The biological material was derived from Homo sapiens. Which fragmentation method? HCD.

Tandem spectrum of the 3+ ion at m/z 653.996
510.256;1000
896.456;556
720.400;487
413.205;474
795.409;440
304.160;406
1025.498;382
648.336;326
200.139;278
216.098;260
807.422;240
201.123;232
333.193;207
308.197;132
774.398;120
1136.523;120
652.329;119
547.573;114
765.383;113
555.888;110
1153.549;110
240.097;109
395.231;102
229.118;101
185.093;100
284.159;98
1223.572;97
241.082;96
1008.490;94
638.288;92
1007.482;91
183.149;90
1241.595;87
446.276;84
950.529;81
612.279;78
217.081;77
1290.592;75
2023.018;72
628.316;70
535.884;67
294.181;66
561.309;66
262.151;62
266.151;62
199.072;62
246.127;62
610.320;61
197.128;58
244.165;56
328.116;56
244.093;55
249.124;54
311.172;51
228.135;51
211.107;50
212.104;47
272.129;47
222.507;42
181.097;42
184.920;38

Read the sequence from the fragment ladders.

The uncharged mass of the precursor at m/z 653.996 (3+) is 1958.966 Da.

y ladder as read from the C-terminus, with water plus a proton (19.018) as the base:
y2 333.193: +314.175 = maybe K + W; order not shown
y3 446.276: +113.083 = L/I
y4 561.309: +115.033 = D
y5 648.336: +87.027 = S
y6 795.409: +147.073 = F
y7 896.456: +101.047 = T
y8 1025.498: +129.042 = E
y9 1153.549: +128.051 = Q
What remains between the final y ion and the whole peptide (MH+)? 806.42 = a stretch that the mass alone does not identify

Reading the b ions from the N-terminus, with a proton (1.007) as the start:
b2 185.093: +184.086 = maybe P + S; order not shown
b3 284.159: +99.066 = V
b4 413.205: +129.046 = E
b5 510.256: +97.051 = P
b7 720.400: +210.144 = maybe L/I + P; order not shown
b8 807.422: +87.022 = S

That gives [184.086 Da]VEP[210.144 Da]SQETFSDL[314.175 Da]; these steps do not settle the rest. L = Leu or Ile.

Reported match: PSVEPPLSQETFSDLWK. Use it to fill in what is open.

Gap 184.086 -> PS (184.085)
Gap 210.144 -> PL (210.137)
Gap 314.175 -> WK (314.174)
The whole peptide comes to 1958.963 Da, against 1958.966 measured.

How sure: 0.99
Explained peaks:
185.09 b2+
201.12 internal LS
211.11 internal VE-H2O
216.10 internal SQ
229.12 internal VE
249.12 internal TF
266.15 b3-H2O+
284.16 b3+
308.20 internal PPL
333.19 y2+
395.23 internal PPLS
413.21 b4+
446.28 y3+
510.26 b5+
561.31 y4+
612.28 y10-NH3++
648.34 y5+
652.33 internal PPLSQE
720.40 b7+
765.38 y13-H2O++
774.40 y13++
795.41 y6+
807.42 b8+
896.46 y7+
1007.48 y8-H2O+
1008.49 y8-H2O+ iso1
1025.50 y8+
1136.52 y9-NH3+
1153.55 y9+
1223.57 y10-NH3+